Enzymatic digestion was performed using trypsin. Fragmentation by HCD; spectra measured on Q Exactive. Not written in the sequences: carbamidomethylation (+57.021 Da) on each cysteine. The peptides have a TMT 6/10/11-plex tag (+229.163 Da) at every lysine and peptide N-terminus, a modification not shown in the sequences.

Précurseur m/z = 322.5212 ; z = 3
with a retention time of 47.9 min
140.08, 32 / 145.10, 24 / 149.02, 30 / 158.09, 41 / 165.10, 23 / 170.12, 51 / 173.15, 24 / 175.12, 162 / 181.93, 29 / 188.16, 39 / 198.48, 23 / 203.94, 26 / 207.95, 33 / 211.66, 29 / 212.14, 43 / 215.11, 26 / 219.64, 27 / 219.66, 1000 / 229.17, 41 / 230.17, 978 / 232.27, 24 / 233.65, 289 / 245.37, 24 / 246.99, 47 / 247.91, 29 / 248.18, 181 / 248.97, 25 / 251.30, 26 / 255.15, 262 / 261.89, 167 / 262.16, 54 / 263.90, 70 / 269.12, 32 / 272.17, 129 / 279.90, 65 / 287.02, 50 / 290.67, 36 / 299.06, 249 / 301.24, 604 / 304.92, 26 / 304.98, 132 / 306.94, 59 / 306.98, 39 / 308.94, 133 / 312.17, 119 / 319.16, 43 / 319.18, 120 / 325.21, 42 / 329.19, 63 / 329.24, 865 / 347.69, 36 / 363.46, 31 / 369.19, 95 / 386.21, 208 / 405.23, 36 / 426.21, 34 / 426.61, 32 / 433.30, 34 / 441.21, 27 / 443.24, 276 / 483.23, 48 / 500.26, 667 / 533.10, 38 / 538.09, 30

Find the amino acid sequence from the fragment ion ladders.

The precursor at m/z 322.5212 with charge 3+ has a neutral mass of 964.542 Da.

y series | from C-terminus | start H2O + H+ (19.018):
y1 175.12: +156.10 = R
y2 272.17: +97.05 = P
y3 329.19: +57.02 = G
y4 386.21: +57.02 = G
y5 443.24: +57.03 = G
y6 500.26: +57.02 = G
Going from the last y ion to the whole peptide (MH+): 465.29 = a mass that would fit H + V, after taking off the terminal +229.16

Partial sequence: {465.29}GGGGPR.

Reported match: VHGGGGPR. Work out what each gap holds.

- (+229.16)-VH: calculated 465.290, observed 465.29
Total: 964.541 Da calculated, 964.542 Da from the precursor.

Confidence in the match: 0.99
Peak assignments: y1 (175.12) | y2 (272.17) | y3 (329.19) | y3++ (165.10) | y4 (386.21) | y5 (443.24) | y6 (500.26) | y7++ (319.16) | b1 (329.24) | b2++ (233.65) | b3++ (262.16) | b4++ (290.67) | b5++ (319.18) | b6++ (347.69) | y1-NH3 (158.09) | y2-NH3 (255.15) | y3-NH3 (312.17) | y4-NH3 (369.19) | y5-NH3 (426.21) | y6-NH3 (483.23) | a1 (301.24) | internal GGGP (269.12) | whole tag (230.17)